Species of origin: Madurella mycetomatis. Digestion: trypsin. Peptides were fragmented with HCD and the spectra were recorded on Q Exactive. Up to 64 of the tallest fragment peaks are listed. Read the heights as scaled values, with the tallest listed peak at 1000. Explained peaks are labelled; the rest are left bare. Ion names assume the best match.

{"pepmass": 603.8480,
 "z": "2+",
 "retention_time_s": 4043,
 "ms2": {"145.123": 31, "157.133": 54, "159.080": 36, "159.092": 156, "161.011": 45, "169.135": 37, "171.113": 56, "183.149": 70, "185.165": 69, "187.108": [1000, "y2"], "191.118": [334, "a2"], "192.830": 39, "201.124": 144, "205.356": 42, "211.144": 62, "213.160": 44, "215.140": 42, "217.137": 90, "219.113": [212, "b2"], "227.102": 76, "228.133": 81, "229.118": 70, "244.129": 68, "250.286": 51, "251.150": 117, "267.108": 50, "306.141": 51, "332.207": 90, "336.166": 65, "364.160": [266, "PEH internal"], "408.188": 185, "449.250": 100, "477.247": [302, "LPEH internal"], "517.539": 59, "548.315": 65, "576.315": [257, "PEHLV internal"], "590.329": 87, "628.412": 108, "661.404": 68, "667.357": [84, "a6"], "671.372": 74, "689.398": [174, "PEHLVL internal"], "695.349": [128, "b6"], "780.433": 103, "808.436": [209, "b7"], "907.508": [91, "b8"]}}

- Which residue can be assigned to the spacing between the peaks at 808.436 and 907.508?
  They sit 99.072 apart, and that matches valine (V) (residue mass 99.068).

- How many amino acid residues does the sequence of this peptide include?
  Residues: 11.

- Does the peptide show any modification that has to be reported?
  Negative.

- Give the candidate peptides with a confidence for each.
  #1 AFLPEHLVLPA (prob. 0.98)